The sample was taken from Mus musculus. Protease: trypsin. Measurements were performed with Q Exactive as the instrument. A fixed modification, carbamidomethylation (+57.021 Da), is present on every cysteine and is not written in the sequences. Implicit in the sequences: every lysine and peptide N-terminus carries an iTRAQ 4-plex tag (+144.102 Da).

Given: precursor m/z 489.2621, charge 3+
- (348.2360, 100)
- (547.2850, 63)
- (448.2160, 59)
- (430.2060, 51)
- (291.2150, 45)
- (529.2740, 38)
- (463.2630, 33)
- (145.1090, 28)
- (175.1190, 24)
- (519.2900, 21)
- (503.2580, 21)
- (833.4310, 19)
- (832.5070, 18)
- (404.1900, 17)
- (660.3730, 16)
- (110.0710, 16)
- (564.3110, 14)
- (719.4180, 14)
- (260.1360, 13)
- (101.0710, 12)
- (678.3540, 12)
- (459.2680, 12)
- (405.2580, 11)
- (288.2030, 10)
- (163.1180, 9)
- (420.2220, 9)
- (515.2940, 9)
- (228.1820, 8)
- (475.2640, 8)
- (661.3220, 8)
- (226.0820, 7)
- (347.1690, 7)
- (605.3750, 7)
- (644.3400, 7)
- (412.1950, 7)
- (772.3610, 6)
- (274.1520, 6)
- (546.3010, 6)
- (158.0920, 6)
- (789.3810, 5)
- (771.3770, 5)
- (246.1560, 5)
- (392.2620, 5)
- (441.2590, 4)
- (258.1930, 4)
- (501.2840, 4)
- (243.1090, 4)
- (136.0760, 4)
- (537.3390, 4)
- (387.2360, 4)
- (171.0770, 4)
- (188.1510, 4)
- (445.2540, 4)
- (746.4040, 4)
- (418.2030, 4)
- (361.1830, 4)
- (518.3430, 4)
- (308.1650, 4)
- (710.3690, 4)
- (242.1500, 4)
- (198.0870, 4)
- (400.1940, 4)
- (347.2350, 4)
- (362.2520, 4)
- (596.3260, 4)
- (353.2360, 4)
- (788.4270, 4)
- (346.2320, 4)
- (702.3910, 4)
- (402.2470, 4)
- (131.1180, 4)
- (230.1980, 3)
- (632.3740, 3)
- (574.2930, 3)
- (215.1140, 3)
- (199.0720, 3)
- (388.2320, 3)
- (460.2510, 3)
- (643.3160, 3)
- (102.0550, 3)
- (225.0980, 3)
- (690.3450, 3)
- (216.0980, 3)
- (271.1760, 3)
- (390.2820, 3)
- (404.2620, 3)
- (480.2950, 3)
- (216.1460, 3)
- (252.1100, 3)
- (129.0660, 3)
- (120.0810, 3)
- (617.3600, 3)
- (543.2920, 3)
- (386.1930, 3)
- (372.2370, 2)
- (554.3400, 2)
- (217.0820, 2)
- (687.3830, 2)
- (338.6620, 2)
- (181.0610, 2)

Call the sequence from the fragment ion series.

The neutral mass calculated from the precursor m/z 489.2621 and charge 3+ is 1464.764 Da.

y ladder as read from the C-terminus, with water plus a proton (19.018) as the base:
y1 291.2150: +272.1972 = K(+144.10)
y2 348.2360: +57.0210 = G
y3 463.2630: +115.0270 = D
y4 564.3110: +101.0480 = T
y5 678.3540: +114.0430 = N
From the final y ion to the full peptide (MH+): 787.42 = an unresolved gap

The b series goes from the N-terminus, and its starting value is a proton (1.007):
b1 260.1360: +259.1287 = D with the terminal +144.10
b2 347.1690: +87.0330 = S
b3 448.2160: +101.0470 = T
b4 547.2850: +99.0690 = V
b5 660.3730: +113.0880 = L/I
b6 788.4270: +128.0540 = Q

Calculated mass 1464.766 Da; matched peptide DSTVLQNTDGK. These steps cannot tell L from I.

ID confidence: near certain, 99%
Annotation:
101.0710: Q immonium
145.1090: intact tag
198.0870: NT-H2O internal
199.0720: TD-H2O internal
215.1140: QN-CO internal
216.0980: NT internal
217.0820: TD internal
242.1500: LQ internal
243.1090: QN internal
260.1360: b1+
291.2150: y1+
347.1690: b2+
348.2360: y2+
420.2220: a3+
430.2060: b3-H2O+
445.2540: y3-H2O+
448.2160: b3+
460.2510: y7++
463.2630: y3+
519.2900: a4+
529.2740: b4-H2O+
546.3010: y4-H2O+
547.2850: b4+
564.3110: y4+
632.3740: a5+
660.3730: b5+
661.3220: y5-NH3+
678.3540: y5+
788.4270: b6+
789.3810: y6-NH3+